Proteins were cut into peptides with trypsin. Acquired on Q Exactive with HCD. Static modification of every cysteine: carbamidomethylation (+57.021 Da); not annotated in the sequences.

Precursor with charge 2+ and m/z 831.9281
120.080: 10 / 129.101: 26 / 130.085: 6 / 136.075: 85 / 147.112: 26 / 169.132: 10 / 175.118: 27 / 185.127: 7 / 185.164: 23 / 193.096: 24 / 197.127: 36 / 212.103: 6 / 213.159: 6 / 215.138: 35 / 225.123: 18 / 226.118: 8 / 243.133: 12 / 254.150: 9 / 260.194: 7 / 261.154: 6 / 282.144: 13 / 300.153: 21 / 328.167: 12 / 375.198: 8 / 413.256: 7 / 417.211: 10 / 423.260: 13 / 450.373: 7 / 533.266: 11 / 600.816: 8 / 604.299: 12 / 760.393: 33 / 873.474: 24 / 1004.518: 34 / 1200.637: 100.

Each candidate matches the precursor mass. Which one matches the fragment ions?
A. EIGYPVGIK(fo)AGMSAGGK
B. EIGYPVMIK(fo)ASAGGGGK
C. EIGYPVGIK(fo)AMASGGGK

B, i.e. EIGYPVMIK(fo)ASAGGGGK. The b and y ions that match come to 7 for A, 12 for B and 7 for C.

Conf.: fairly confident
Ions assigned: 147.112 is y1 +K | 261.154 is y3 +GG | 375.198 is y5 +GG | 533.266 is y7 +SA | 604.299 is y8 +A | 760.393 is y9 +K(fo) | 873.474 is y10 +I | 1004.518 is y11 +M | 1200.637 is y13 +PV | 600.816 is y13++ | 243.133 is b2 +EI | 300.153 is b3 +G | 129.101 is y1-H2O | 130.085 is y1-NH3 | 225.123 is b2-H2O | 282.144 is b3-H2O | 215.138 is a2 | 169.132 is internal PV-CO | 197.127 is internal PV | 328.167 is internal PVM | 417.211 is internal GYPV | 136.075 is Y immonium